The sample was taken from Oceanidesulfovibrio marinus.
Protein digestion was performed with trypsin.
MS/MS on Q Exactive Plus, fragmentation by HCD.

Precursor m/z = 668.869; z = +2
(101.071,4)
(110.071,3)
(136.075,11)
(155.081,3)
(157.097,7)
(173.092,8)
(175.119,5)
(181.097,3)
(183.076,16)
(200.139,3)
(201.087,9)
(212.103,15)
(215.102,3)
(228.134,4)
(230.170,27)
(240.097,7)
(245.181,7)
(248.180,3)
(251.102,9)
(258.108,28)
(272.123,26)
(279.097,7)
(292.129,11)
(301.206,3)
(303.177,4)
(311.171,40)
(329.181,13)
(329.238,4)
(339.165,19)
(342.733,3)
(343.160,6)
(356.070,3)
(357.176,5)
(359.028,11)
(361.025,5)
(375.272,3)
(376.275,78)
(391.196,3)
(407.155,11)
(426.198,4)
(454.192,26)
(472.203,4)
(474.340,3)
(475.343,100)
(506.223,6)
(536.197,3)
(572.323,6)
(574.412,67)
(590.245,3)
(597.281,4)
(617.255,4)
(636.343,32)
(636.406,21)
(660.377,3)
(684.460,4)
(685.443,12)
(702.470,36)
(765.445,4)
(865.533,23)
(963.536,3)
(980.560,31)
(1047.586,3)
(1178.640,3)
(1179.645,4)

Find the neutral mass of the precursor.
1335.723 Da, the result of (m/z minus 1.00728) times 2.

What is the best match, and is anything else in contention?
EAGVDYQVVK(tmt) (confidence 99%)

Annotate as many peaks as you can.
101.07 (imm Q), 136.08 (imm Y), 157.10 (int. GV), 173.09 (a2), 183.08 (b2-H2O), 200.14 (int. QV-CO), 201.09 (b2), 215.10 (int. VD), 228.13 (int. QV), 230.17 (tag ion), 240.10 (b3-H2O), 251.10 (int. DY-CO), 258.11 (b3), 272.12 (int. GVD), 279.10 (int. DY), 292.13 (int. YQ), 329.18 (a4), 339.17 (b4-H2O), 343.16 (int. AGVD), 357.18 (b4), 376.28 (y1), 391.20 (int. YQV), 407.16 (int. DYQ), 454.19 (b5-H2O), 472.20 (b5), 475.34 (y2), 506.22 (int. VDYQ), 574.41 (y3), 617.26 (b6-H2O), 684.46 (y4-H2O), 685.44 (y4-NH3), 702.47 (y4), 865.53 (y5), 963.54 (y6-NH3), 980.56 (y6)

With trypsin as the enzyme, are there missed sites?
Missed sites: 0.